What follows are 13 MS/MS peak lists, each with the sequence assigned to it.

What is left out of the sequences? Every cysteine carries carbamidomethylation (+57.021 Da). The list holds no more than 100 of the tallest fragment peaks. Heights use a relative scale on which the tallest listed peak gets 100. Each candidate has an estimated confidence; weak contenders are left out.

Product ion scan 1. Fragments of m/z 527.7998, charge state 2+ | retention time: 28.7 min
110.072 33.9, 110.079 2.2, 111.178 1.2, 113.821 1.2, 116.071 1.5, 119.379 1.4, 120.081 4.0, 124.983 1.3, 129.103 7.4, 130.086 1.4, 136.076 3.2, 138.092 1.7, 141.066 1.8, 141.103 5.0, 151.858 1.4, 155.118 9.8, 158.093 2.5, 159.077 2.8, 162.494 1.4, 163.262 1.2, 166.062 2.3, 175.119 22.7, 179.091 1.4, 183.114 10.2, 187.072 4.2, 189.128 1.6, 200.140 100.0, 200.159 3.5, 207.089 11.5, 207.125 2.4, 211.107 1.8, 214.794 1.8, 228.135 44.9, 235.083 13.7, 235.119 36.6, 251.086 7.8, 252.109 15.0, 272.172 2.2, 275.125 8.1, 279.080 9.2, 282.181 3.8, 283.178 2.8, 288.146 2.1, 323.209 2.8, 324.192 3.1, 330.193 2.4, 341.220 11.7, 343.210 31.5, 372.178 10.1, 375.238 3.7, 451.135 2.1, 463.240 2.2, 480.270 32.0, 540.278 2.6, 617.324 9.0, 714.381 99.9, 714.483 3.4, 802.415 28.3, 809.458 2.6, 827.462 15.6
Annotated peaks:
110.072: imm. H
158.093: y1-NH3
175.119: y1
200.140: a2
207.125: internal PH-CO
211.107: b2-NH3
228.135: b2
235.119: internal PH
275.125: internal HH
323.209: b3-H2O
324.192: b3-NH3
341.220: b3
343.210: y3
372.178: internal PHH
463.240: y4-NH3
480.270: y4
617.324: y5
714.381: y6
827.462: y7
Assignment: NILPHHPAR (confidence 99%)
Precursor mass error: +1.8 ppm | Intensity explained: 71% | Bond coverage: 6 of 8 | Observed mass: 1053.585 Da

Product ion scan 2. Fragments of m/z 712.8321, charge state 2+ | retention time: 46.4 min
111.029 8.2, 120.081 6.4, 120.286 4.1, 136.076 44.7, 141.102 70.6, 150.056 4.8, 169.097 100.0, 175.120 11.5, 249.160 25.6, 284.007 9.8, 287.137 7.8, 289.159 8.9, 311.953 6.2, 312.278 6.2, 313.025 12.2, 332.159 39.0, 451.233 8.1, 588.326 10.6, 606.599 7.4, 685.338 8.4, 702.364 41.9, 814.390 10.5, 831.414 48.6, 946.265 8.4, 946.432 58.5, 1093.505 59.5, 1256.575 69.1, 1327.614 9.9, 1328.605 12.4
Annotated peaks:
120.081: imm. F
136.076: imm. Y
141.102: a2
169.097: b2
175.120: y1
289.159: y2
332.159: b3
588.326: y4
685.338: y5-NH3
702.364: y5
814.390: y6-NH3
831.414: y6
946.432: y7
1093.505: y8
1256.575: y9
1327.614: y10
Assignment: PAYFDENWLNR (confidence 99%)
Precursor mass error: -1.7 ppm | Intensity explained: 83% | Bond coverage: 9 of 10 | Observed mass: 1423.650 Da

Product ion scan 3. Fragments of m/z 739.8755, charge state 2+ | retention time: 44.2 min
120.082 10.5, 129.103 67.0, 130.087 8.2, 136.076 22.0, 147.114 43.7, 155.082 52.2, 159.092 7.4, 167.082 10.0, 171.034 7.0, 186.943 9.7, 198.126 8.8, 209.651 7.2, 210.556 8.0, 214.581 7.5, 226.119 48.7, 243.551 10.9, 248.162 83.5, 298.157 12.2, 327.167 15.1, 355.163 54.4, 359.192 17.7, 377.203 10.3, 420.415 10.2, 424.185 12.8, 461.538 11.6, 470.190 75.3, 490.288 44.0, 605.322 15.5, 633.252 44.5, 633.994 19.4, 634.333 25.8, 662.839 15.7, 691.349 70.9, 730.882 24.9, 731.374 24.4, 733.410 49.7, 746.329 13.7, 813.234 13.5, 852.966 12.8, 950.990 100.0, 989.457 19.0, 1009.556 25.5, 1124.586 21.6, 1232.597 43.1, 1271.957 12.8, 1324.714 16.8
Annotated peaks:
129.103: y1-H2O
130.087: y1-NH3
136.076: imm. Y
147.114: y1
155.082: b2
198.126: a3
226.119: b3
248.162: y2
327.167: a4
355.163: b4
359.192: y3-H2O
377.203: y3
470.190: b5
490.288: y4
605.322: y5
633.252: b6
662.839: y11^2
691.349: y12^2
733.410: y6
746.329: b7
989.457: b9
1009.556: y8
1124.586: y9
Assignment: PGAEDYIKDLETK (confidence 99%)
Precursor mass error: +4.3 ppm | Intensity explained: 66% | Bond coverage: 12 of 12 | Observed mass: 1477.736 Da

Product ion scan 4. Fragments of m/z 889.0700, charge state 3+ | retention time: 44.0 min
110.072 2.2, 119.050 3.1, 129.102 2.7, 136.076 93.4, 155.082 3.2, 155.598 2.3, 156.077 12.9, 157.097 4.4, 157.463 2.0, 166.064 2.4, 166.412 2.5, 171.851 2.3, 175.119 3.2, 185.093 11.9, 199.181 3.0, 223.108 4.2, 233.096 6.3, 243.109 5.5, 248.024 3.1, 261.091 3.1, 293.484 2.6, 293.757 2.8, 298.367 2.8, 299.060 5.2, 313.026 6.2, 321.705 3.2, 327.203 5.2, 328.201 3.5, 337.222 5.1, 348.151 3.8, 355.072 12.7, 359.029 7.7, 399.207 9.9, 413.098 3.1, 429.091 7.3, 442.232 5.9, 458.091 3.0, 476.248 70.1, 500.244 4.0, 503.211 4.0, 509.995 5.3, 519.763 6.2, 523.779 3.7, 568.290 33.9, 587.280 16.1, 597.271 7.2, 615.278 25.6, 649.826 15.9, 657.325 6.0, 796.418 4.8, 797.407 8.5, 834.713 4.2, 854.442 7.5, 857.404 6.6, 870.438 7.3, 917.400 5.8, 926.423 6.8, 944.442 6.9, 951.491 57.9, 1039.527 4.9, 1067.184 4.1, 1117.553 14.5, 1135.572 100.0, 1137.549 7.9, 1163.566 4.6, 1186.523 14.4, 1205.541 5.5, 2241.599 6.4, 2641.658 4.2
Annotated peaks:
110.072: imm. H
129.102: internal GV-CO
136.076: imm. Y
155.082: internal PG
156.077: y1
157.097: internal GV
185.093: internal PS
233.096: a2
243.109: y2
261.091: b2
399.207: y8^2
442.232: internal PTGVS
476.248: y10^2
500.244: y5
519.763: y11^2
568.290: y12^2
587.280: y6
597.271: b6-H2O
615.278: b6
649.826: y13^2
797.407: y8
854.442: y9
917.400: b9
951.491: y10
1117.553: y12-H2O
1135.572: y12
1186.523: b12-H2O
Assignment: EMPTGVSSQAESYYPSPGPISSGLSH (confidence 99%)
Precursor mass error: -4.9 ppm | Intensity explained: 74% | Bond coverage: 13 of 25 | Observed mass: 2664.188 Da

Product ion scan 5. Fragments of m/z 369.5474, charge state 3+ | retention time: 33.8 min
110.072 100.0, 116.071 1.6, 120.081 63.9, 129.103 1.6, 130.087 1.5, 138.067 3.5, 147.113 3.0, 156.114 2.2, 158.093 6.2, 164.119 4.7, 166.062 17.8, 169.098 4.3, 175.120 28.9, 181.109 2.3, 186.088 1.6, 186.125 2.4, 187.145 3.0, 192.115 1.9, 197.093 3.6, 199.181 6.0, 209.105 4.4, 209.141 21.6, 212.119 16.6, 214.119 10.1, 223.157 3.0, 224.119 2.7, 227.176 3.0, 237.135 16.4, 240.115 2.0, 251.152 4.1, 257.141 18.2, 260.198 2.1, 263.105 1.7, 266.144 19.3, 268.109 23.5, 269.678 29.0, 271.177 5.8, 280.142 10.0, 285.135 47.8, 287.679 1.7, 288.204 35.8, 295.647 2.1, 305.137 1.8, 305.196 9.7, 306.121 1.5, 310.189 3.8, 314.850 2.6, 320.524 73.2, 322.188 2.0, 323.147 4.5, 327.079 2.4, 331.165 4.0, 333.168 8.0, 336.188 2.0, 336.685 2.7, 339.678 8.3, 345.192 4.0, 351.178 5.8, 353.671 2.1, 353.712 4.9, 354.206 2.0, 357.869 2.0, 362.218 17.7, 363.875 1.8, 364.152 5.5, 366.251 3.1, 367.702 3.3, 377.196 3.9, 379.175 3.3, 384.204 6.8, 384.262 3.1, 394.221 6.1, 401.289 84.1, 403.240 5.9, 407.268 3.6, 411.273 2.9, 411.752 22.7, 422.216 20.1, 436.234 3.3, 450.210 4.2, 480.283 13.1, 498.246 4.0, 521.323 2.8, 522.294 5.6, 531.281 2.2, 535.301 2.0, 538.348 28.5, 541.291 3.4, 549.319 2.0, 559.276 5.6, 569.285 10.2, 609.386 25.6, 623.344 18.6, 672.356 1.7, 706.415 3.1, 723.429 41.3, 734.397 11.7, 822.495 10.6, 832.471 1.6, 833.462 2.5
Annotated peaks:
110.072: imm. H
120.081: imm. F
158.093: y1-NH3
175.120: y1
181.109: internal AH-CO
186.088: internal NA
186.125: internal VN-CO
199.181: internal LI-CO
209.105: internal AH
209.141: internal HV-CO
214.119: internal VN
223.157: internal HL-CO
227.176: internal LI
237.135: internal HV
251.152: internal HL
257.141: a2
269.678: y4^2
271.177: y2-NH3
285.135: b2
288.204: y2
305.196: y5^2
320.524: y8^3
322.188: internal AHL
323.147: internal NAH
351.178: internal HVN
362.218: y6^2
363.875: precursor-NH3^3
384.204: b3
384.262: y3-NH3
401.289: y3
403.240: y7-NH3^2
411.752: y7^2
422.216: internal HVNA
436.234: internal NAHL
480.283: y8^2
498.246: b4
521.323: y4-NH3
538.348: y4
541.291: a5
569.285: b5
609.386: y5
723.429: y6
822.495: y7
Assignment: FHVNAHLIR (confidence 99%)
Precursor mass error: +5.3 ppm | Intensity explained: 75% | Bond coverage: 8 of 8 | Observed mass: 1105.620 Da

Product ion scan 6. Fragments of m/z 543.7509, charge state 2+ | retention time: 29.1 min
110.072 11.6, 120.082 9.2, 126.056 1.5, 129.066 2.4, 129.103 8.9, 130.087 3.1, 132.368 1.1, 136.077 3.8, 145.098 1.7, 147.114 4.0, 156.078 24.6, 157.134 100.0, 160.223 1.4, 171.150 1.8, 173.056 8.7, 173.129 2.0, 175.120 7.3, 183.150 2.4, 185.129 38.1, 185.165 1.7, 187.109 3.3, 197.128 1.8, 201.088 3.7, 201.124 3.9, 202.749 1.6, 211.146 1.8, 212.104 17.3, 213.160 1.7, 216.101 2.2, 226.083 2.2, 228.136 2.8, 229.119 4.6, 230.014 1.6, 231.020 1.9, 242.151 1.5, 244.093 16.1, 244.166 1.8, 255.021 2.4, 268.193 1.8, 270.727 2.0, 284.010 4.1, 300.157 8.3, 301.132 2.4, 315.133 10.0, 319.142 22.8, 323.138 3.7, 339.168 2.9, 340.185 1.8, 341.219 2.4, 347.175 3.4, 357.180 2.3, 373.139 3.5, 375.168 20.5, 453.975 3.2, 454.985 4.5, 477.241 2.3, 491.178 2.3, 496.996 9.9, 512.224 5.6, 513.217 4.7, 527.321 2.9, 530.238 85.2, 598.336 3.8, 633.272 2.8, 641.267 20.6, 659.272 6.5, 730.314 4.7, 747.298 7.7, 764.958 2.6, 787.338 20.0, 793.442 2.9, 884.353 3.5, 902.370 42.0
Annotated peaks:
110.072: imm. H
129.066: internal GA
136.077: imm. Y
156.078: y1
157.134: a2
173.056: internal N(+0.98)G
185.129: b2
201.088: internal AE
201.124: internal LN(+0.98)-CO
212.104: internal PN
229.119: internal LN(+0.98)
244.093: internal N(+0.98)GA
300.157: b3
301.132: y2-H2O
319.142: y2
339.168: b4-H2O
357.180: b4
373.139: internal N(+0.98)GAE
375.168: internal PNY
512.224: y4-H2O
513.217: y4-NH3
530.238: y4
641.267: y5-H2O
730.314: y6
787.338: y7
884.353: y8-H2O
902.370: y8
Assignment: ALN(+0.98)GAEPNYH (confidence 99%)
Precursor mass error: +8.7 ppm | Intensity explained: 76% | Bond coverage: 6 of 9 | Observed mass: 1085.487 Da

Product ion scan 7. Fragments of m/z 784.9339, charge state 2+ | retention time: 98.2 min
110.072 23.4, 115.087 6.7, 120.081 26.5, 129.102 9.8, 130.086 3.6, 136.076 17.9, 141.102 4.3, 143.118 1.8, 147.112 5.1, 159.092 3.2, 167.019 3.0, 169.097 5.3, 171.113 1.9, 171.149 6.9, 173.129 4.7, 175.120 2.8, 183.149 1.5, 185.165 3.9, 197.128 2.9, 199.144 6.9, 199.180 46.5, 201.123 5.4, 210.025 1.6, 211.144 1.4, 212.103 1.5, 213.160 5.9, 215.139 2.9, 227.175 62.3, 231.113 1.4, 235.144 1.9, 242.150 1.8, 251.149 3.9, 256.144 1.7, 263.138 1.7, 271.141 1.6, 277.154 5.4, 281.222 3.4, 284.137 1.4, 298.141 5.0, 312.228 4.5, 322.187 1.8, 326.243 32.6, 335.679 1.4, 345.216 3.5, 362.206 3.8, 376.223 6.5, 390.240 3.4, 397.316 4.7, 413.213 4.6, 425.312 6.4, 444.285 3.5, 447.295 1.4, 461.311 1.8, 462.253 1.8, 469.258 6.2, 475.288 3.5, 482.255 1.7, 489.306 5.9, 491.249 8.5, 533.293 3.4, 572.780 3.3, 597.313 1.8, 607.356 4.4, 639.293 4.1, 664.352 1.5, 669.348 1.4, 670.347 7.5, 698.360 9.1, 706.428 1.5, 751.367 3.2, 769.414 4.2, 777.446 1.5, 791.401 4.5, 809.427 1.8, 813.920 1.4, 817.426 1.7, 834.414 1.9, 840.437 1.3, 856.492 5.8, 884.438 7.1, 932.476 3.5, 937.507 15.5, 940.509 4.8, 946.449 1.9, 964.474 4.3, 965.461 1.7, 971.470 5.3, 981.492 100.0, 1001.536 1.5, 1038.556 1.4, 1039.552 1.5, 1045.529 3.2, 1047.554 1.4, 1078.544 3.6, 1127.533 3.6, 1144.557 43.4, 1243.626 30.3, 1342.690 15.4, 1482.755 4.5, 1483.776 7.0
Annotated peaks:
120.081: imm. F
136.076: imm. Y
159.092: imm. W
171.149: internal VV-CO
185.165: internal LV-CO
199.144: internal VV
199.180: a2
213.160: internal LV
227.175: b2
235.144: internal VY-CO
256.144: internal PW-CO
263.138: internal VY
284.137: internal PW
312.228: internal LVV
326.243: b3
362.206: internal VVY
397.316: a4
425.312: b4
469.258: y3
475.288: internal LVVY
491.249: y7^2
572.780: y8^2
597.313: y4
669.348: internal PWTQR
698.360: y5
884.438: y6
964.474: y7-NH3
981.492: y7
1127.533: y8-NH3
1144.557: y8
1243.626: y9
1342.690: y10
Assignment: LLVVYPWTQRFF (confidence 99%)
Precursor mass error: -1.2 ppm | Intensity explained: 65% | Bond coverage: 8 of 11 | Observed mass: 1567.853 Da

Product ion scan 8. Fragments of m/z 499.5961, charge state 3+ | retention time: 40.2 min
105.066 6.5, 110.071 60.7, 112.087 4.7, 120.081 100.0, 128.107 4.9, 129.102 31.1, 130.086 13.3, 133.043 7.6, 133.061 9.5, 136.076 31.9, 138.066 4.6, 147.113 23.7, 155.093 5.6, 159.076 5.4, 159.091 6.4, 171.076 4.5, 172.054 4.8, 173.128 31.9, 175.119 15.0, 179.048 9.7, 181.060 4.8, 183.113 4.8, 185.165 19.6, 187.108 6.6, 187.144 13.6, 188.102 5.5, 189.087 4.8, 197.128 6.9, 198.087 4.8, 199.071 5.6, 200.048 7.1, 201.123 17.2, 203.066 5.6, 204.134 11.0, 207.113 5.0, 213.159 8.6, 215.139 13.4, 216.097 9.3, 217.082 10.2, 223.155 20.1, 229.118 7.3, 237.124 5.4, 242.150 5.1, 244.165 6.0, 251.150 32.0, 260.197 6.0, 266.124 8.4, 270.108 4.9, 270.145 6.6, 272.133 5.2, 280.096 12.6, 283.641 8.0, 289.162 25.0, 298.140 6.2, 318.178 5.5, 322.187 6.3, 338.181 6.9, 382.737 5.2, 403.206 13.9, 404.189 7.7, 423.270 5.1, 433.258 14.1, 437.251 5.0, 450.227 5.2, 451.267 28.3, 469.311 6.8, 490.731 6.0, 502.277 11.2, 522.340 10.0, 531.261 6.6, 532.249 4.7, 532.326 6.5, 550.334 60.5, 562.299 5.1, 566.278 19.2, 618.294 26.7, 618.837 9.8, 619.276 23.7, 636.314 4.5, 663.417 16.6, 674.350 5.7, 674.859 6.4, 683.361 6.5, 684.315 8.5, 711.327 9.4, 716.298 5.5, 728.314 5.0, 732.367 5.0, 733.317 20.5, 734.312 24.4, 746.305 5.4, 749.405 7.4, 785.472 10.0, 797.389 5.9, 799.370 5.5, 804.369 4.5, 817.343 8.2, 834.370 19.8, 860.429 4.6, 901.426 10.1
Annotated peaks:
110.071: imm. H
112.087: imm. R-NH3
175.119: y1
223.155: a2
251.150: b2
272.133: y2-NH3
289.162: y2
338.181: b3
382.737: b7^2
403.206: y3
423.270: a4
433.258: b4-H2O
451.267: b4
522.340: a5
531.261: y4
532.326: b5-H2O
550.334: b5
618.294: y5
663.417: b6
716.298: y6-NH3
733.317: y6
817.343: y7-NH3
834.370: y7
Assignment: HISLVLTDSQNNR (confidence 90%)
Precursor mass error: -5.2 ppm | Intensity explained: 35% | Bond coverage: 11 of 12 | Observed mass: 1495.766 Da

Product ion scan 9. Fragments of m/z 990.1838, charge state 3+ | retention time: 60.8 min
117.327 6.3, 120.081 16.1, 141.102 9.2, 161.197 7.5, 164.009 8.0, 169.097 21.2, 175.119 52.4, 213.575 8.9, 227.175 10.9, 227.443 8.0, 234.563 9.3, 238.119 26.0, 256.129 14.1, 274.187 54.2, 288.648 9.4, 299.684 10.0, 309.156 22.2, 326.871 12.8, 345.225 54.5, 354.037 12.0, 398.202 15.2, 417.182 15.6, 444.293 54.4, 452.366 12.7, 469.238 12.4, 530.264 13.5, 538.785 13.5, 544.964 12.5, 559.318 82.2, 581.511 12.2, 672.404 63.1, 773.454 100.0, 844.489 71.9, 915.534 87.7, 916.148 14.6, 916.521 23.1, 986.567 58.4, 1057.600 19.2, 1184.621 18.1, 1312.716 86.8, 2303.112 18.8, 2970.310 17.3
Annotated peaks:
141.102: internal PA-CO
169.097: internal PA
175.119: y1
227.175: b2
238.119: internal PAS-H2O
256.129: internal PAS
274.187: y2
345.225: y3
398.202: internal PASAA
417.182: internal LDGM
444.293: y4
469.238: internal PASAAA
530.264: b5
559.318: y5
672.404: y6
773.454: y7
844.489: y8
915.534: y9
986.567: y10
1057.600: y11
1312.716: y14
Assignment: LLDGMLDGQVNSGIAATPASAAAATLDVAVR (confidence 90%)
Precursor mass error: -1.3 ppm | Intensity explained: 77% | Bond coverage: 14 of 30 | Observed mass: 2967.530 Da

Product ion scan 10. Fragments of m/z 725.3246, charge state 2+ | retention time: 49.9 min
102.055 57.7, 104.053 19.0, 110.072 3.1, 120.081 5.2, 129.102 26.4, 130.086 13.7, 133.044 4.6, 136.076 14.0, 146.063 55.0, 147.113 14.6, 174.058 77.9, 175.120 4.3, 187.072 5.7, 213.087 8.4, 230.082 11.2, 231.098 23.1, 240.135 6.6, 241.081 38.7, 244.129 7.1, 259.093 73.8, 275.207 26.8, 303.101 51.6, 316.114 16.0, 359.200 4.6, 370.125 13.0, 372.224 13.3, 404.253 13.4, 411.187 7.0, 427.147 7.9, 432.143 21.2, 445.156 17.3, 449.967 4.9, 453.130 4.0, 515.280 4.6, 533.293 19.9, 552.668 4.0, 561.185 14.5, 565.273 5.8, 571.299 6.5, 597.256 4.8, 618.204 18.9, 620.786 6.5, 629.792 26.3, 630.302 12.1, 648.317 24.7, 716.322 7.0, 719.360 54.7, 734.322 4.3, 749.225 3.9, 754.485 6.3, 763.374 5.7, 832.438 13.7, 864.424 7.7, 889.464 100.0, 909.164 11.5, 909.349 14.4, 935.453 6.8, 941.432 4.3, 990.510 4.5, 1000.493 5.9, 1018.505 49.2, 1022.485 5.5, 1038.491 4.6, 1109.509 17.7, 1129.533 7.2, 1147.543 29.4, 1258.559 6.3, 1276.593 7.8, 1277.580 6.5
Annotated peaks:
102.055: imm. E
104.053: imm. M
129.102: y1-H2O
130.086: y1-NH3
146.063: a1
147.113: y1
174.058: b1
187.072: internal EG
231.098: internal EE-CO
241.081: internal EE-H2O
259.093: internal EE
275.207: y2
303.101: b2
316.114: internal EEG
404.253: y3
432.143: b3
445.156: internal EEEG
515.280: y4-H2O
533.293: y4
561.185: b4
565.273: y10-H2O^2
618.204: b5
629.792: y11-H2O^2
630.302: y5-H2O
648.317: y5
716.322: precursor-H2O^2
719.360: y6
832.438: y7
889.464: y8
1000.493: y9-H2O
1018.505: y9
1129.533: y10-H2O
1147.543: y10
1276.593: y11
Assignment: (+42.01)-MEEEGLADEEKK (confidence 99%)
Precursor mass error: +0.4 ppm | Intensity explained: 79% | Bond coverage: 11 of 11 | Observed mass: 1448.635 Da

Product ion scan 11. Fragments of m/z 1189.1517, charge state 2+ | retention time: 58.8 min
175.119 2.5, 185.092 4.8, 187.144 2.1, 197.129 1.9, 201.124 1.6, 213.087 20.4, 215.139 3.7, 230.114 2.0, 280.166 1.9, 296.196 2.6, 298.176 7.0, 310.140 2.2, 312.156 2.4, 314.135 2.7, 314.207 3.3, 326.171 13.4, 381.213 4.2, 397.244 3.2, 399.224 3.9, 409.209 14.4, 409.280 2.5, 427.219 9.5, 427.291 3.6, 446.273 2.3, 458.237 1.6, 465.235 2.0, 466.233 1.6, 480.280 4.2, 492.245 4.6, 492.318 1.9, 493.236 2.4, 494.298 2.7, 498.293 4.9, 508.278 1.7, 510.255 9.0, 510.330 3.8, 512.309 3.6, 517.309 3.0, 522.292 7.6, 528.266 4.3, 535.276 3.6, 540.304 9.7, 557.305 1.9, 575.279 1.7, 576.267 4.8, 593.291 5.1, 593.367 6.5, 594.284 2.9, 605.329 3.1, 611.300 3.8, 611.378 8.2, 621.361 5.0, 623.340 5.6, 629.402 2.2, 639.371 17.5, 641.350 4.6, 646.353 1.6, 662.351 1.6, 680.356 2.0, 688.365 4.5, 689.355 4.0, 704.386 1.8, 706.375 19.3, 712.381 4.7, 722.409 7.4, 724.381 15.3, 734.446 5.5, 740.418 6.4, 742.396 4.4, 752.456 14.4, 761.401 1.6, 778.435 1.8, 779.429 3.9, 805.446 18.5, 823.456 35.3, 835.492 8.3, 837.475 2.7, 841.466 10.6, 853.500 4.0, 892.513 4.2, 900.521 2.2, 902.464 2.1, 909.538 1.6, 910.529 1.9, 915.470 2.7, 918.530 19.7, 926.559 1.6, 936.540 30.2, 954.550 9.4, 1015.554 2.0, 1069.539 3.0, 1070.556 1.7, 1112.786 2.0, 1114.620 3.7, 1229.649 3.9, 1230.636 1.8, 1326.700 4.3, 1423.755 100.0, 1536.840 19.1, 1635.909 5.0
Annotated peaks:
175.119: y1
185.092: b2-H2O
187.144: internal IT-CO
197.129: internal IT-H2O
213.087: internal PD
215.139: internal IT
230.114: internal ASA
296.196: internal TLV-H2O
310.140: internal PPD
312.156: internal PDV
314.135: internal TPD
314.207: internal TLV
326.171: internal PDI
409.209: internal PPDV
427.219: internal TPDI
427.291: internal ITLV
446.273: y4
510.255: b5-H2O
517.309: y5
522.292: internal PPDVI
528.266: b5
540.304: internal PDITL
611.300: b6-H2O
639.371: internal PDITLV
646.353: y6
712.381: y13^2
724.381: b7-H2O
742.396: b7
823.456: b8-H2O
841.466: b8
902.464: y8
926.559: a9
936.540: b9-H2O
954.550: b9
1015.554: y9
1114.620: y10
1229.649: y11
1326.700: y12
1423.755: y13
1536.840: y14
1635.909: y15
Assignment: TTPDITLVLPPDVIQQEASALR (confidence 98%)
Precursor mass error: -0.5 ppm | Intensity explained: 60% | Bond coverage: 13 of 21 | Observed mass: 2376.289 Da

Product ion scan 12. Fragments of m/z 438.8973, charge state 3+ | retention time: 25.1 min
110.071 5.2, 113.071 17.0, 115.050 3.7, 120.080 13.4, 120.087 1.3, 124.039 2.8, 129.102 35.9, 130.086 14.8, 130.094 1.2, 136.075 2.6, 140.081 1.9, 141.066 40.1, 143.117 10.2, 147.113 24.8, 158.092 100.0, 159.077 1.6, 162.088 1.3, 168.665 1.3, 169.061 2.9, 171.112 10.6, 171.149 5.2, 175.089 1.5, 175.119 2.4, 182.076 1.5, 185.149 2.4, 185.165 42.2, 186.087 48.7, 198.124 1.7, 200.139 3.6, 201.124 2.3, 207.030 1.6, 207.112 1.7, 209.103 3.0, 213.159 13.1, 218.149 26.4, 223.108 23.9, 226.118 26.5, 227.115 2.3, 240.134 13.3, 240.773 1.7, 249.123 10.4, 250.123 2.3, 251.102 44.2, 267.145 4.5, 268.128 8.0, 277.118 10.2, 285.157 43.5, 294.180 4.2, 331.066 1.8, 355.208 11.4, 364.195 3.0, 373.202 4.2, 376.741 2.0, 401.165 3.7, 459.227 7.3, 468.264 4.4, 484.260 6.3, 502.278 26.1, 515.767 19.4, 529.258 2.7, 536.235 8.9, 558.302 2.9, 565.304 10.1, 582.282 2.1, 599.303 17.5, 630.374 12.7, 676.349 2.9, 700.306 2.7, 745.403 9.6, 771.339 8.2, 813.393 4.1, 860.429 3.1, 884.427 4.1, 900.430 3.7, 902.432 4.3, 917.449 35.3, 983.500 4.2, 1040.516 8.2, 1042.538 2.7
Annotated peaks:
110.071: imm. H
120.080: imm. F
129.102: y1-H2O
130.086: y1-NH3
143.117: internal AV-CO
147.113: y1
158.092: a2
169.061: b2-NH3
171.112: internal AV
185.165: internal VL-CO
186.087: b2
200.139: y2-H2O
201.124: y2-NH3
209.103: internal HA
213.159: internal VL
218.149: y2
267.145: b3-H2O
268.128: b3-NH3
285.157: b3
355.208: y3
364.195: y6-H2O^2
373.202: y6^2
401.165: internal LGDD
459.227: y8^2
502.278: y4
515.767: y9^2
565.304: y10^2
630.374: y5
745.403: y6
860.429: y7
900.430: y8-NH3
917.449: y8
Assignment: NAVLGDDKFHAK (confidence 99%)
Precursor mass error: -2.1 ppm | Intensity explained: 64% | Bond coverage: 10 of 11 | Observed mass: 1313.670 Da

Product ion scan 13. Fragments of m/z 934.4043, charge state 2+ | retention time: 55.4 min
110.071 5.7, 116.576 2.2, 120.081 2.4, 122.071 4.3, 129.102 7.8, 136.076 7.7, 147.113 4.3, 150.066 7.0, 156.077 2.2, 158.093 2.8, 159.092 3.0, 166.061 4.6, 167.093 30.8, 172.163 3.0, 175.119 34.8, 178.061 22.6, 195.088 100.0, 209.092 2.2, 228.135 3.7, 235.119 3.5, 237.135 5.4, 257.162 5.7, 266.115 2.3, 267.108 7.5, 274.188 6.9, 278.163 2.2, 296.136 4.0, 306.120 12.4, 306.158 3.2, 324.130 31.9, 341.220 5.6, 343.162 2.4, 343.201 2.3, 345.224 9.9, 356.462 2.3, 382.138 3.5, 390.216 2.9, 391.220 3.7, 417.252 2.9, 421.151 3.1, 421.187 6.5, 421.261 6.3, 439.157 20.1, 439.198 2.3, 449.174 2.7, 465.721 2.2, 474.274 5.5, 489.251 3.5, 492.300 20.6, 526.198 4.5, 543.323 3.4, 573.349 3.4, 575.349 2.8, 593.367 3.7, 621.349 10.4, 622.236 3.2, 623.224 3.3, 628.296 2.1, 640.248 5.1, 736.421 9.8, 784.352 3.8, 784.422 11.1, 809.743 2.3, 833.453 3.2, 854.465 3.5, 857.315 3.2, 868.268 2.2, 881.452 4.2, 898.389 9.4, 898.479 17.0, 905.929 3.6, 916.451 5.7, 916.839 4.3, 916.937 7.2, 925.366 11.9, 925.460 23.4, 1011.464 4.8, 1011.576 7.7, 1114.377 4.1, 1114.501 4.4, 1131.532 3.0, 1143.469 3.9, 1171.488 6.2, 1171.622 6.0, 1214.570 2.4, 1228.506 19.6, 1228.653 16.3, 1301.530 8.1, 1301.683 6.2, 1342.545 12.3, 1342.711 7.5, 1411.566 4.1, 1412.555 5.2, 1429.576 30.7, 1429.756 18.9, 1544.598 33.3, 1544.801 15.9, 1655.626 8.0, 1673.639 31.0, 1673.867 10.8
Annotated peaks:
110.071: imm. H
120.081: imm. F
136.076: imm. Y
158.093: y1-NH3
167.093: a2
175.119: y1
195.088: b2
257.162: y2-NH3
274.188: y2
296.136: a3
306.120: b3-H2O
324.130: b3
382.138: internal HED
421.151: b4-H2O
421.261: y3
439.157: b4
492.300: y4
526.198: b5
Assignment: GHEDSNGCINYEAFVR (confidence 99%)
Precursor mass error: -0.8 ppm | Intensity explained: 34% | Bond coverage: 8 of 15 | Observed mass: 1866.794 Da

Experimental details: The analysed material came from Homo sapiens. The method of fragmentation was HCD.